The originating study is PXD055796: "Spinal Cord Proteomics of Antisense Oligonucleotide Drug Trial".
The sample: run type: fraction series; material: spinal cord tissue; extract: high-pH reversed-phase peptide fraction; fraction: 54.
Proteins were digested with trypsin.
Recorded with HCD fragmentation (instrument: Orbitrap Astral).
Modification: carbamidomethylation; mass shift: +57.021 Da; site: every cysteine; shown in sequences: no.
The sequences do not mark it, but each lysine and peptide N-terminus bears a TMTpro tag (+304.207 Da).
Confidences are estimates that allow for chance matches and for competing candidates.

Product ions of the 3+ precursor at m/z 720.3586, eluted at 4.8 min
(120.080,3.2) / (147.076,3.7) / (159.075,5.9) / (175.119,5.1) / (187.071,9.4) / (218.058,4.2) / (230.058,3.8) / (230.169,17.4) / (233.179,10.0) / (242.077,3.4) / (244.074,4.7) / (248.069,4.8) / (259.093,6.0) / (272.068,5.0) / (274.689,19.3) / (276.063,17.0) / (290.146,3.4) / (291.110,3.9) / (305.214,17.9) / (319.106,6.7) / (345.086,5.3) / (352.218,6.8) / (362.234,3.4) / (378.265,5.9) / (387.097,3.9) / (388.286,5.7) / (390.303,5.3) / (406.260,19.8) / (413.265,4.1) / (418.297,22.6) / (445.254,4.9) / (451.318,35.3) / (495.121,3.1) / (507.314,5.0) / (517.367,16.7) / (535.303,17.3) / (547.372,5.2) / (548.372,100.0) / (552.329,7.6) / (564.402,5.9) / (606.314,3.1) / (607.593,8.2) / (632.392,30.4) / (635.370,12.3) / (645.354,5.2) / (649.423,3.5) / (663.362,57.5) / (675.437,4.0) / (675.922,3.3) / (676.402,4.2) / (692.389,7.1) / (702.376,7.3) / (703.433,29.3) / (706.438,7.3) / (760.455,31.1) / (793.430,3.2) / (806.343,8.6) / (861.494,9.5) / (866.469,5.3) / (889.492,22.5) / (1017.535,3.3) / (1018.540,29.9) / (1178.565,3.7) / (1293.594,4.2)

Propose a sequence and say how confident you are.
1. LVDAGEECDCGTPK - high, 99%

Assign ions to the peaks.
m/z 159.08: int GT
m/z 187.07: int DA
m/z 218.06: int CG
m/z 248.07: int CD-CO
m/z 259.09: int EE
m/z 274.69: y2²⁺
m/z 276.06: int CD
m/z 305.21: cleaved tag
m/z 319.11: int CGT
m/z 390.30: a1
m/z 418.30: b1
m/z 451.32: y1
m/z 517.37: b2
m/z 548.37: y2
m/z 632.39: b3
m/z 649.42: y3
m/z 675.44: a4
m/z 703.43: b4
m/z 706.44: y4
m/z 760.46: b5
m/z 861.49: a6
m/z 866.47: y5
m/z 889.49: b6
m/z 1018.54: b7
m/z 1178.57: b8
m/z 1293.59: b9

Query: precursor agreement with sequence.
Compared with the calculated m/z (720.3583), the error amounts to +0.4 ppm.

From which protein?
Disintegrin and metalloproteinase domain-containing protein 9 (ADAM9, Q13443), residues 421 to 434.